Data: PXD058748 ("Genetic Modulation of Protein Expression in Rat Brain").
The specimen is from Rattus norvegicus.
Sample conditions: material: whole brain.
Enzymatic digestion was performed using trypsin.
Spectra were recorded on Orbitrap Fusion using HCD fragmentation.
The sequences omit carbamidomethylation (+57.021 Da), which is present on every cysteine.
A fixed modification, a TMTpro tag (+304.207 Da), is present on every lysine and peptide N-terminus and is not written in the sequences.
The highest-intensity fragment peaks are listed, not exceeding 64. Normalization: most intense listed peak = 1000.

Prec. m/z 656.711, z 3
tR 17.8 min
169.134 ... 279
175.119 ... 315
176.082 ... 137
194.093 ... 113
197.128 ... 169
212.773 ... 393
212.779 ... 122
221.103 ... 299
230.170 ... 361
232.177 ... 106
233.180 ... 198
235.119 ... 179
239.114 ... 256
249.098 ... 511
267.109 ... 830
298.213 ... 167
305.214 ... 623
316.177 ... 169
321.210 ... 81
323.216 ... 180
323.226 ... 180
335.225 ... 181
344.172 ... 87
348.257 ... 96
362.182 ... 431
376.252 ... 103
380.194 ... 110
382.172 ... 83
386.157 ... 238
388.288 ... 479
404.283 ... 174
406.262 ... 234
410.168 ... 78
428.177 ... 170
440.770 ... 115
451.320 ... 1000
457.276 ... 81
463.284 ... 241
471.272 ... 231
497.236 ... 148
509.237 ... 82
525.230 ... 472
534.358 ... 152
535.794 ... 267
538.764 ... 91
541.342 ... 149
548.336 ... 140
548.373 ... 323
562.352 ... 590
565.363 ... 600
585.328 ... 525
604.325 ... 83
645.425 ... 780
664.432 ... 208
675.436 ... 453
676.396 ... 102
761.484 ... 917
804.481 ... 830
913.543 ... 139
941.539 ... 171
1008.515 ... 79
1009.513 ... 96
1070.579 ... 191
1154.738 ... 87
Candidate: TGVIEHEHPVNK
Chance of being right: 99%
Modified residues: only the fixed ones
Elemental formula: C75[13C]14H144N20[15N]4O25
Matched intensity: 44%
Cleavages seen: 11 of 11
Stretches of unproven order: none
Fragment matches:
451.320,y1
761.484,y4
804.481,b5
305.214,intact tag
565.363,y2
562.352,b3
675.436,b4
362.182,IEH-H2O internal
535.794,b7^2+
463.284,b2
406.262,b1
471.272,b6^2+
664.432,y3
1070.579,b7
941.539,b6
534.358,a3
548.336,y2-NH3
913.543,a6
380.194,IEH internal
604.325,b8^2+
509.237,IEHE internal